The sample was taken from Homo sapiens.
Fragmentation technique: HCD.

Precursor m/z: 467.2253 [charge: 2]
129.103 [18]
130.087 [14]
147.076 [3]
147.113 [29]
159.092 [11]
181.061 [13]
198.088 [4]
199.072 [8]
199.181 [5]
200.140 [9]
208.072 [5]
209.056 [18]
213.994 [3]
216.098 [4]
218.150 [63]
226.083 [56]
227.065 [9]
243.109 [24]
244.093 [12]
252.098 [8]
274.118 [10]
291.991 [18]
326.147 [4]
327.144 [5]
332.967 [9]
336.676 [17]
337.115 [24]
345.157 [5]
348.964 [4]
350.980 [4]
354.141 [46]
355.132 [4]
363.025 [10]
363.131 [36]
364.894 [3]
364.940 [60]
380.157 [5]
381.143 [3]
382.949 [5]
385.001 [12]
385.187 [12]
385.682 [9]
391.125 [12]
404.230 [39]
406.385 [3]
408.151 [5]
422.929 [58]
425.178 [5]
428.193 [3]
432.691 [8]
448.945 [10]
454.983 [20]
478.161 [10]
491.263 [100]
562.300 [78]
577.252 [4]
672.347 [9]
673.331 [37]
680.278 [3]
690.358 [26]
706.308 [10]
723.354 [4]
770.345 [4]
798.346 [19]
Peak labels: 147.11 -> y1, 218.15 -> y2, 404.23 -> y3, 491.26 -> y4, 562.30 -> y5, 690.36 -> y6, 244.09 -> b2, 129.10 -> y1-18, 130.09 -> y1-17, 200.14 -> y2-18, 672.35 -> y6-18, 673.33 -> y6-17, 336.68 -> y6-18^2, 226.08 -> b2-18, 227.07 -> b2-17, 354.14 -> b3-18, 425.18 -> b4-18, 216.10 -> a2, 243.11 -> int NQ, 274.12 -> int SW, 327.14 -> int ASW-18, 345.16 -> int ASW, 159.09 -> imm(W)
Proposed peptide: ENQASWAK (prob. 0.99)
Elemental formula: C40H60N12O14; Precursor mass error: +0.9 ppm; Cleavages seen: 6 of 7; Source protein: Jupiter microtubule associated homolog 1 (JPT1, Q9UK76); Position in protein: 57-64; Taxon: Homo sapiens; Neutral mass: 932.436 Da